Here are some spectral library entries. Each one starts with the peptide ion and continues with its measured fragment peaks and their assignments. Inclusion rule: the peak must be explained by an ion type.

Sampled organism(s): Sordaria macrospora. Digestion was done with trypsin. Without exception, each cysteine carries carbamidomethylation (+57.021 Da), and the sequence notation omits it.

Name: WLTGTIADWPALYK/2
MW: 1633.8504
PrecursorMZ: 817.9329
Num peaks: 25
147.113 79 y1
159.091 398 imm(W)
169.097 49 internal PA
215.139 61 internal LT
242.113 48 internal TGT-H2O
260.124 64 internal TGT
272.176 999 a2
282.181 80 internal PAL
300.171 338 b2
310.175 242 y2
401.220 100 b3
423.261 94 y3
445.244 61 internal PALY
458.236 50 b4
541.276 99 b5-H2O
591.350 777 y5
777.431 547 y6
892.460 255 y7
963.491 654 y8
1076.577 255 y9
1177.618 121 y10
1234.647 289 y11
1317.663 88 y12-H2O
1335.691 676 y12
1448.765 67 y13
Probability correct: 0.99

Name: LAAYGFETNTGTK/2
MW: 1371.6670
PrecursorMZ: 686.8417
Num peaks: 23
120.081 91 imm(F)
129.102 54 y1-H2O
136.075 596 imm(Y)
147.112 40 y1
157.133 270 a2
185.128 708 b2
207.112 250 internal AY-CO
235.106 62 internal AY
256.165 360 b3
292.128 239 internal AYG
305.180 43 y3
406.227 79 y4
439.195 36 internal AYGF
520.270 66 y5
621.317 214 y6
732.345 34 y7-H2O
750.362 255 y7
897.428 269 y8
937.424 32 y9-NH3
954.453 999 y9
1117.512 378 y10
1188.557 269 y11
1259.589 74 y12
Probability correct: 0.99